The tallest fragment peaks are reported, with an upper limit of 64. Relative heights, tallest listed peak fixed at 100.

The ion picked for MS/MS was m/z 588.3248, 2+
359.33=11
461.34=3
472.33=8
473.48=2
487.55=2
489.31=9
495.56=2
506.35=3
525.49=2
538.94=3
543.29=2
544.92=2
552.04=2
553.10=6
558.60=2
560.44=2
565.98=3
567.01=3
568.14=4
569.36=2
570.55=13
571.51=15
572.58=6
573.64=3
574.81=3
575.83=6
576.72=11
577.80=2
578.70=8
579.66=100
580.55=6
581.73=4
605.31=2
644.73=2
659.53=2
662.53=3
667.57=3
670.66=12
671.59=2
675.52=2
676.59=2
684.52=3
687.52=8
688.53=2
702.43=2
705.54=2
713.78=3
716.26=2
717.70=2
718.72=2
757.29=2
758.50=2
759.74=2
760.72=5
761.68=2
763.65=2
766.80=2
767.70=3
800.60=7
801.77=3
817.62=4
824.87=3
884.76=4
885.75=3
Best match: QYDVVVISPR, probable, 95%
Elemental formula: C53H86N14O16 | Calculated monoisotopic mass: 1174.6346 Da | Protein's organism: Selaginella moellendorffii | Precursor neutral mass: 1174.635 Da | Order not fixed by the main ion series: Q1-Y2, D3-V4, S8-R10
Annotation:
- 359.33: y3
- 472.33: y4
- 473.48: y4 isotope
- 489.31: b4-NH3
- 506.35: b4
- 571.51: y5
- 572.58: y5 isotope
- 579.66: parent-H2O++
- 605.31: b5
- 670.66: y6
- 671.59: y6 isotope
- 687.52: b6-NH3
- 688.53: b6-NH3 isotope
- 800.60: b7-NH3
- 801.77: b7-NH3 isotope
- 817.62: b7
- 884.76: y8

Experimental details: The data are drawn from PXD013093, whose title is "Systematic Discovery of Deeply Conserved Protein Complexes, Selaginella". The sample was taken from Selaginella moellendorffii. Sample conditions: run type: fraction series; material: green tissue; extract: native protein extract, size exclusion chromatography; fraction: SEC fraction 23. Digestion: trypsin. MS used: Orbitrap Fusion Lumos. Fragments were measured at unit resolution, so match them within 0.5 m/z.